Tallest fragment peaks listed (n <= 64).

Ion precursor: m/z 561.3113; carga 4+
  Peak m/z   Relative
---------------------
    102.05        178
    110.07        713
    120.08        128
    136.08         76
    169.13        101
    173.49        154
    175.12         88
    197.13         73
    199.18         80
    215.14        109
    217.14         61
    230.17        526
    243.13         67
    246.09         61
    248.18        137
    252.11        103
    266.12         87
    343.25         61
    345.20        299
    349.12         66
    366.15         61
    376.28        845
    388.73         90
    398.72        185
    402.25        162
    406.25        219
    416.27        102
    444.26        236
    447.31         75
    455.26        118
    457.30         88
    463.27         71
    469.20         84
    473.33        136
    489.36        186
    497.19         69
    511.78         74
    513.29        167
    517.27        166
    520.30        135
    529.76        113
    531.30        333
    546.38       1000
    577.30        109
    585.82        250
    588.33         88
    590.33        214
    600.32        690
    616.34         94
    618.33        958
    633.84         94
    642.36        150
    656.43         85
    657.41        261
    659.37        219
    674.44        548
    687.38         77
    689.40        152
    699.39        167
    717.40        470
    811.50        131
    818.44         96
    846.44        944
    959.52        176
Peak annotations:
Imm-E 102.05
Imm-H 110.07
internal-EL-CO 215.14
whole tag 230.17
internal-EL 243.13
internal-MN 246.09
internal-NH 252.11
internal-HQ 266.12
b1 345.20
internal-NNH 366.15
y1 376.28
y5++ 406.25
a2 416.27
b2 444.26
y6++ 463.27
y2 489.36
internal-MNNH 497.19
y7-NH3++ 511.78
b3-H2O 513.29
y7++ 520.30
b3 531.30
y3 546.38
y8-NH3++ 577.30
y8++ 585.82
a4 590.33
b4 618.33
y9-NH3++ 633.84
y9++ 642.36
y4-H2O 656.43
y4-NH3 657.41
y4 674.44
a5 689.40
b5-H2O 699.39
b5 717.40
y5 811.50
a6 818.44
b6 846.44
b7 959.52
Putative IDs:
1. [TMT6plex]-DVSSVELLMNNHQGIK[TMT6plex] 99%
Elemental formula: C91[13C]8H166N24[15N]2O30S
Bond coverage: 15 of 15
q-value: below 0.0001
Residues the ladder does not order: none

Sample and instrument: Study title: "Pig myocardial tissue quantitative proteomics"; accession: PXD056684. Sampled organism(s): Sus scrofa domesticus. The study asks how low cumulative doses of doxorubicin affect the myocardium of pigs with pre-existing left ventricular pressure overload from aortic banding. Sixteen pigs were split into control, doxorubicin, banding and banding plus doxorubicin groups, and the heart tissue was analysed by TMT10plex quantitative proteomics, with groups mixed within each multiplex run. Recorded for this sample: strain: Large White; material: myocardial tissue. The protease used was trypsin. Note that the data were acquired on Orbitrap Fusion with HCD fragmentation.